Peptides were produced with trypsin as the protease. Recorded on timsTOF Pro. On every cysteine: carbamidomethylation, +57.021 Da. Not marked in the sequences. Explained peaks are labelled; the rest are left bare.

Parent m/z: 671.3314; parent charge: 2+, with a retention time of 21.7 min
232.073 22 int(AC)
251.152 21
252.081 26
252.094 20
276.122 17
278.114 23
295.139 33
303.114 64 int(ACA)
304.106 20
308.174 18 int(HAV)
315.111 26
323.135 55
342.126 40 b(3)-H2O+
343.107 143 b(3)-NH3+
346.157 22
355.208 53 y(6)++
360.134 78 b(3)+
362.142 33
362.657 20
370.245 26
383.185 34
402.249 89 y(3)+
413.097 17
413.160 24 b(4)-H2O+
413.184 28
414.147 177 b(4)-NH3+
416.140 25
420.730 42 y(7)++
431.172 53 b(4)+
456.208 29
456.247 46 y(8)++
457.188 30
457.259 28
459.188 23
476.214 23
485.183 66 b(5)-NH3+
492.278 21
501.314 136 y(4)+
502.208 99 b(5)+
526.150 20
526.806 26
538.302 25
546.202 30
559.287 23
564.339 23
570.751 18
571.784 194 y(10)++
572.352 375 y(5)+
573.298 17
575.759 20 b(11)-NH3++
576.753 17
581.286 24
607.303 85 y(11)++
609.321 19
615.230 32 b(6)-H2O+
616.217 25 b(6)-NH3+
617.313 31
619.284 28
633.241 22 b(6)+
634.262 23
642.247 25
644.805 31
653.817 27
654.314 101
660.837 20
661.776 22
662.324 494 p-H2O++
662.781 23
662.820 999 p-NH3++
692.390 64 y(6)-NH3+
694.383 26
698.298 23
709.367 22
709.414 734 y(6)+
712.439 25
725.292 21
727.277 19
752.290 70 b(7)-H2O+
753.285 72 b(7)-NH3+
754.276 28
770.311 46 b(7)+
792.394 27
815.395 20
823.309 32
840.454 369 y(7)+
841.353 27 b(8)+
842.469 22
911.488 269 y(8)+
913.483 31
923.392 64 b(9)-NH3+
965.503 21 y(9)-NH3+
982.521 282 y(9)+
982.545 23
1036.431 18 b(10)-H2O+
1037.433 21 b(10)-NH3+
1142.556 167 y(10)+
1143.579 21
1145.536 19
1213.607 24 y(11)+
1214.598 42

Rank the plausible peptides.
QACAAMHAVNLR - almost certain, 99%

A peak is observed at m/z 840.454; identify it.
m/z 840.454 is identified as y(7)+, representing the last 7 residues (MHAVNLR), charge 1+.

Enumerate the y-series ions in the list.
y3, y4, y5, y6, y7, y8, y9, y10 and y11.

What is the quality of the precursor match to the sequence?
The calculated m/z equals 671.3294; accordingly, the error equals +3.0 ppm.